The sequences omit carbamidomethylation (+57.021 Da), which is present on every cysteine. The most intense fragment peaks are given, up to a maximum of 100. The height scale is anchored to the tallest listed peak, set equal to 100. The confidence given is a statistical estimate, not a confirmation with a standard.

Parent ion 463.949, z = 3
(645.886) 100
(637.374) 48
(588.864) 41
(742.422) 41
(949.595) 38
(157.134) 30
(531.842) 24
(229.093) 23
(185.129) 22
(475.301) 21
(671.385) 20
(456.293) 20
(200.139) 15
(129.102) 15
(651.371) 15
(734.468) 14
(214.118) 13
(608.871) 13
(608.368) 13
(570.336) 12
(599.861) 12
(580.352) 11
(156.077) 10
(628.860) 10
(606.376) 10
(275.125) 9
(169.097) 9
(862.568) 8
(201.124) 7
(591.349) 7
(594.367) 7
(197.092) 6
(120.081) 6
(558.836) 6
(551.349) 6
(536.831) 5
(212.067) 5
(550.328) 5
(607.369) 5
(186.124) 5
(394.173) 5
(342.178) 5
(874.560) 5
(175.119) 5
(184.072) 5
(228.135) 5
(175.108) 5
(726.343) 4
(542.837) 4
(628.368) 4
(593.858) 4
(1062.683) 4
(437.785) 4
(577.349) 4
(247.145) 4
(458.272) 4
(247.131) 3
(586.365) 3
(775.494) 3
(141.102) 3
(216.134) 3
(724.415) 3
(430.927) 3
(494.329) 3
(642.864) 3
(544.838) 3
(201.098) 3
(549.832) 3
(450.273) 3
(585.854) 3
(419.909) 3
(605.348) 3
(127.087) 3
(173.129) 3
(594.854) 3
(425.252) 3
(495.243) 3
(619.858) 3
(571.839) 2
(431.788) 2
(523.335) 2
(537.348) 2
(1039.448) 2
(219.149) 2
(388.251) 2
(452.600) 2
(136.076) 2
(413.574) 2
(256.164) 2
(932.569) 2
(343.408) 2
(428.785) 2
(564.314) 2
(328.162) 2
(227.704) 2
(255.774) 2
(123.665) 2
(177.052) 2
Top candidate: VNNISKKRKFVG
Posterior probability: 99%
Calculated monoisotopic mass: 1388.8252 Da
Matched intensity: 56%
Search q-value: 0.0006
Termini: one end was not made by the enzyme
Residues whose order the peaks leave open: K9-F10, V11-G12
Ion assignments: Imm-F (120.081), internal IS-CO (173.129), y2 (175.108), a2 (186.124), b2-NH3 (197.092), internal NI-CO (200.139), internal NN-CO (201.098), internal IS (201.124), b2 (214.118), internal SK (216.134), internal FV-CO (219.149), internal NI (228.135), internal NN (229.093), internal FV (247.145), b3 (328.162), internal NNI (342.178), y11³⁺ (430.927), y7²⁺ (431.788), y4 (450.273), p-NH3³⁺ (458.272), y8²⁺ (475.301), y9-NH3²⁺ (523.335), y9²⁺ (531.842), y10-NH3²⁺ (580.352), y10²⁺ (588.864), b10-NH3²⁺ (599.861), y5 (606.376), b10²⁺ (608.368), b10²⁺ 13C (608.871), y11-NH3²⁺ (637.374), y11²⁺ (645.886), y6 (734.468), y7 (862.568), y8-NH3 (932.569), y8 (949.595), y9 (1062.683)

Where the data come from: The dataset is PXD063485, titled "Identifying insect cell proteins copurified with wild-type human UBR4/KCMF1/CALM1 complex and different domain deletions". The sample was obtained from Trichoplusia ni. Recorded for this sample: strain: High Five cells; material: purified recombinant human UBR4/KCMF1/CALM1 complex with copurified insect proteins; extract: HisTrap affinity and size-exclusion purification. Proteins were cut into peptides with Asp-N. Acquired on Orbitrap Exploris 480 with HCD.